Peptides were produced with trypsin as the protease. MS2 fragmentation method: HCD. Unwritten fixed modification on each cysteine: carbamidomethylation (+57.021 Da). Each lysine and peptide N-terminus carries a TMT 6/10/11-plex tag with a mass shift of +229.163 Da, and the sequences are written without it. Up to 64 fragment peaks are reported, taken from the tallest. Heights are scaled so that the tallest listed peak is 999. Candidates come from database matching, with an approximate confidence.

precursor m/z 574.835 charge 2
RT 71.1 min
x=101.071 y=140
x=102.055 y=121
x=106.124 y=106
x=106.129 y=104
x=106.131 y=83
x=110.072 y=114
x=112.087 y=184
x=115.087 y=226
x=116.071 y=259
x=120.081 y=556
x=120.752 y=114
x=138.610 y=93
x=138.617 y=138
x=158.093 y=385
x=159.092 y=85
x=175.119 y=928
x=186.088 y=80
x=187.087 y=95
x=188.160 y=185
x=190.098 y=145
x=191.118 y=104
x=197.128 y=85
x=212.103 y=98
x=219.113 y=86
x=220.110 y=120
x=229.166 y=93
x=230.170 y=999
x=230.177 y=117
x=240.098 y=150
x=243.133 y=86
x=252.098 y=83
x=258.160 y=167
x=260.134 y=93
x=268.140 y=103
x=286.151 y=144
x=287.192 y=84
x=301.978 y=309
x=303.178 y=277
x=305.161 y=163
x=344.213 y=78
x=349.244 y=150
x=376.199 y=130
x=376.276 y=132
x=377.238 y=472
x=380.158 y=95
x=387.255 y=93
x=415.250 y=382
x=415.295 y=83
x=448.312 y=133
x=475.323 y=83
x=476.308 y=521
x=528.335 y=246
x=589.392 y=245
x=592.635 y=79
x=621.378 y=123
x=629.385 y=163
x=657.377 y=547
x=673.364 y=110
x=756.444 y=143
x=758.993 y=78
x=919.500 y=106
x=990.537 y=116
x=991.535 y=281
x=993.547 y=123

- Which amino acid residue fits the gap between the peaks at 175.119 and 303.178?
  The step is 128.059; glutamine (Q) has residue mass 128.059 and matches it.

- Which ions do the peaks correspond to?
  175.119 -> y1, 303.178 -> y2, 673.364 -> y5, 377.238 -> b1, 476.308 -> b2, 589.392 -> b3, 158.093 -> y1-NH3, 286.151 -> y2-NH3, 349.244 -> a1, 448.312 -> a2, 101.071 -> imm Q, 102.055 -> imm E, 112.087 -> imm R-NH3, 120.081 -> imm F, 230.170 -> cleaved tag

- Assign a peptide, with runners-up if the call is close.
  {"FVLQEQR": "fairly high, 90%"}

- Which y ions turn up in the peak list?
  y1, y2 and y5.

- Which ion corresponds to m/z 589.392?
  m/z 589.392 is due to b3, that is, the first 3 residues (FVL), charge 1+.

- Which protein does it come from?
  Fructose-1,6-bisphosphatase isozyme 2 (Fbp, A0A0U1RVK6), residues 27 to 33.

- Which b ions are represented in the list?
  b1, b2 and b3.